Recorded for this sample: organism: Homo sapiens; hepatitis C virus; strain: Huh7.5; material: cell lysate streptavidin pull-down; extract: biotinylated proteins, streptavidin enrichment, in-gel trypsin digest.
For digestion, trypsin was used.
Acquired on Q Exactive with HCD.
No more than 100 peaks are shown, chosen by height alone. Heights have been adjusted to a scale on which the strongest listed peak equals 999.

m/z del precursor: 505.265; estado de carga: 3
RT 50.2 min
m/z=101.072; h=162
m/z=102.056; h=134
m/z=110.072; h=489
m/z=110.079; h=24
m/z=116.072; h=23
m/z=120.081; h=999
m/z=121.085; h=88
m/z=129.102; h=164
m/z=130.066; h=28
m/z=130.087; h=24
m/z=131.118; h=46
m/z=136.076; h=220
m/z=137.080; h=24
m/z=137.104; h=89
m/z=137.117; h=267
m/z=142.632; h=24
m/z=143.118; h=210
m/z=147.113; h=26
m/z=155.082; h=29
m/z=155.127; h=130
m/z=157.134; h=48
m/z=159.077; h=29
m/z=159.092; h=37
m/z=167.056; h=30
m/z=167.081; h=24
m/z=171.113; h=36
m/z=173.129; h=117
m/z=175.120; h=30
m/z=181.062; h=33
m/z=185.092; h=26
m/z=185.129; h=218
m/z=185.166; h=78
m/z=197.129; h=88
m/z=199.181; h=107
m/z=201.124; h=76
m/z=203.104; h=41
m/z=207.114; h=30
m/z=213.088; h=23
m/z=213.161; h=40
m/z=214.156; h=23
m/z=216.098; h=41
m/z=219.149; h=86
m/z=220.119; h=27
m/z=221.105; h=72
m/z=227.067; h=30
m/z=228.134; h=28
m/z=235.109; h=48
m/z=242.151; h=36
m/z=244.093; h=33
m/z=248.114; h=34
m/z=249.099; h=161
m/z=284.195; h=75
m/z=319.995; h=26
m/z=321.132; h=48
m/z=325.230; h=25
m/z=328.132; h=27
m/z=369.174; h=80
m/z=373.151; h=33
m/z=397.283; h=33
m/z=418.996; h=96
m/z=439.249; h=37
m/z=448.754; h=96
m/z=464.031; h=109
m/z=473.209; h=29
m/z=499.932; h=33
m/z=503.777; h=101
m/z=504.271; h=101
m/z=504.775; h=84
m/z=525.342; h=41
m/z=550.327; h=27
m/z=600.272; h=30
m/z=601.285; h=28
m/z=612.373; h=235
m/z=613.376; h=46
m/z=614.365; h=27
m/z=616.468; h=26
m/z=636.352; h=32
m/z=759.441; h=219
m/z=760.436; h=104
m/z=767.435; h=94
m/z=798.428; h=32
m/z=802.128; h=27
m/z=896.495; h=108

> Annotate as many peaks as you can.
101.07 is a1; 110.07 is imm. H; 120.08 is imm. F; 121.09 is imm. F isotope; 185.13 is y1; 185.17 is int(IV-CO); 207.11 is int(FS-CO); 213.16 is int(IV); 214.16 is int(QI-CO); 216.10 is a2; 227.07 is b2-NH3; 228.13 is int(VQ); 235.11 is int(FS); 242.15 is int(QI); 244.09 is b2; 284.20 is y2; 369.17 is b6-H2O^2+; 373.15 is b3-H2O; 397.28 is y3; 448.75 is y7^2+; 473.21 is b4-NH3; 525.34 is y4; 600.27 is b5-H2O; 612.37 is y5; 613.38 is y5 isotope; 759.44 is y6; 896.50 is y7

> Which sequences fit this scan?
QDFVQHFSQIVR(+10)
Confidence: 0.99

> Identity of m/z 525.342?
m/z: 525.342 | Ion: y4 | Description: the last 4 residues (QIVR), charge 1+